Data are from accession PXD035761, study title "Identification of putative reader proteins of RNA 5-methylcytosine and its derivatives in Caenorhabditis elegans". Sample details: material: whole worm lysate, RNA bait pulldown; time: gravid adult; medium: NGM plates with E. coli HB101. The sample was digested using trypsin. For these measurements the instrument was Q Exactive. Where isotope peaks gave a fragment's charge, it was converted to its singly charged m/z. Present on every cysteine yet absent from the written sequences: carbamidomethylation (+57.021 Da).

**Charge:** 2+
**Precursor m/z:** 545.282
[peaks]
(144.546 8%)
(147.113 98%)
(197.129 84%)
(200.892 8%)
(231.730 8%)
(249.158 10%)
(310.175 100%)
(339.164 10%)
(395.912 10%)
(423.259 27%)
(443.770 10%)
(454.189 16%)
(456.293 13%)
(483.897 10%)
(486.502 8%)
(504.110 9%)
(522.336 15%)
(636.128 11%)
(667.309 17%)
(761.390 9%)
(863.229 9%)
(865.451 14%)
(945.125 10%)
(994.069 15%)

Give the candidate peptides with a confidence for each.
[-17.0265]-QINDNVLYK
Confidence: 99%

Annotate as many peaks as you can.
310.175 -> y2, 147.113 -> y1, 197.129 -> a2, 423.259 -> y3, 667.309 -> b6, 454.189 -> b4, 522.336 -> y4, 865.451 -> y7, 339.164 -> b3

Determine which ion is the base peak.
The ion observed at m/z 310.175 is y2. It represents the last 2 residues (YK), charge 1+.

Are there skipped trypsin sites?
There are none.